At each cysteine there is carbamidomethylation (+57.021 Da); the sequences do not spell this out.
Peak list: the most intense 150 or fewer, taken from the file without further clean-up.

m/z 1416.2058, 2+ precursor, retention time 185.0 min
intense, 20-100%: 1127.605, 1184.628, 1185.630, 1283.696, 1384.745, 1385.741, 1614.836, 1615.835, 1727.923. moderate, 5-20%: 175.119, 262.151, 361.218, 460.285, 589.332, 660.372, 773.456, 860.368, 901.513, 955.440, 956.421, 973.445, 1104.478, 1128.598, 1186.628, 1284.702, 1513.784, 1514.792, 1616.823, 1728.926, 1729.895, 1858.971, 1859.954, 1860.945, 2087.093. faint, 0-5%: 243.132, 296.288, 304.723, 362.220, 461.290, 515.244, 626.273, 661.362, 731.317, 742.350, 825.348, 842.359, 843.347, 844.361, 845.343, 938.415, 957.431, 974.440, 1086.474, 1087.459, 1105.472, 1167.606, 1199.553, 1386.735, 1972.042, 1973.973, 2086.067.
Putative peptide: LESETGENLMLTETVGPEQIAEVVSR
Certainty: 99%
Formula: C119H199N31O46S; Theoretical neutral mass: 2830.3906 Da; Error: +2.3 ppm; Explained intensity: 89%; Bonds covered: 19 of 25
Fragment assignments: 175.119 y1+, 243.132 b2+, 262.151 y2+, 361.218 y3+, 362.220 y3+ isotope, 460.285 y4+, 461.290 y4+ isotope, 589.332 y5+, 660.372 y6+, 773.456 y7+, 842.359 b8-H2O+, 843.347 b8-NH3+, 860.368 b8+, 901.513 y8+, 955.440 b9-H2O+, 956.421 b9-NH3+, 957.431 b9-NH3+ isotope, 973.445 b9+, 1086.474 b10-H2O+, 1087.459 b10-NH3+, 1104.478 b10+, 1105.472 b10+ isotope, 1127.605 y10+, 1128.598 y10+ isotope, 1167.606 y11-NH3+, 1184.628 y11+, 1185.630 y11+ isotope, 1186.628 y11+ 2nd isotope, 1199.553 b11-H2O+, 1283.696 y12+, 1284.702 y12+ isotope, 1384.745 y13+, 1385.741 y13+ isotope, 1386.735 y13+ 2nd isotope, 1513.784 y14+, 1514.792 y14+ isotope, 1614.836 y15+, 1615.835 y15+ isotope, 1727.923 y16+, 1728.926 y16+ isotope, 1858.971 y17+, 1972.042 y18+, 2086.067 y19+

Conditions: Digestion: trypsin. Spectra from Q Exactive.